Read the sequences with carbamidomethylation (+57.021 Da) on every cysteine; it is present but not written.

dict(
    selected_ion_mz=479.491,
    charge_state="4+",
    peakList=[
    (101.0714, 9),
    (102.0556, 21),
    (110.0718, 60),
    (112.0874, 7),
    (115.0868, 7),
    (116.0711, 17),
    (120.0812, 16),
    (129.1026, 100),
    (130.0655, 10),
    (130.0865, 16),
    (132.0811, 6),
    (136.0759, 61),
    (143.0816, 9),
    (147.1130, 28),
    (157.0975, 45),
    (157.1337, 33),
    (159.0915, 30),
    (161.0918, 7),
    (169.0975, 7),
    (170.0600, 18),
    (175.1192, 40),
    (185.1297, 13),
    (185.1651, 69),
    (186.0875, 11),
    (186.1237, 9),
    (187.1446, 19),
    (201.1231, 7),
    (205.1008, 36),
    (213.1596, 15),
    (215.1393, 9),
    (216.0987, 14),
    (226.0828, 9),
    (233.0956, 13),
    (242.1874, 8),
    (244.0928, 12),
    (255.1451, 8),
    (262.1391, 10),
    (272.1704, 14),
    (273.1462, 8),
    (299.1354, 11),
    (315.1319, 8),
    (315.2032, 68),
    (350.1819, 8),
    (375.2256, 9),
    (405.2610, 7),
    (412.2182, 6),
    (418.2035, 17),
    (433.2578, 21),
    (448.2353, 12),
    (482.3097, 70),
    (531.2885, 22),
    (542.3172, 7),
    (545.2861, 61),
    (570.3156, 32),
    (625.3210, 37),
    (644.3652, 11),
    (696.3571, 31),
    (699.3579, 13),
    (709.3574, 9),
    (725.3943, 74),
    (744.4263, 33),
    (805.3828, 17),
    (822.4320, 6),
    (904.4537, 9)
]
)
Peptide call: RIYHEWNEGGKPCLR
Assignment confidence: 0.80
Assignments:
102.0556 → imm E
110.0718 → imm H
112.0874 → imm R-17
136.0759 → imm Y
159.0915 → imm W
175.1192 → y1
226.0828 → EGG-18 internal
244.0928 → EGG internal
273.1462 → y4^2+
350.1819 → b5^2+
405.2610 → a3
433.2578 → b3
448.2353 → y3
542.3172 → a4
545.2861 → y4
570.3156 → b4
699.3579 → b5

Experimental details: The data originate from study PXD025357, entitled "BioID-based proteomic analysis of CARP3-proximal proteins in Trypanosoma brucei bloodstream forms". Sampled organism(s): Trypanosoma brucei. Protease for the digest: trypsin. Instrument | Q Exactive. Multiply charged fragments may be listed at their singly charged m/z, since the data were charge-deconvoluted.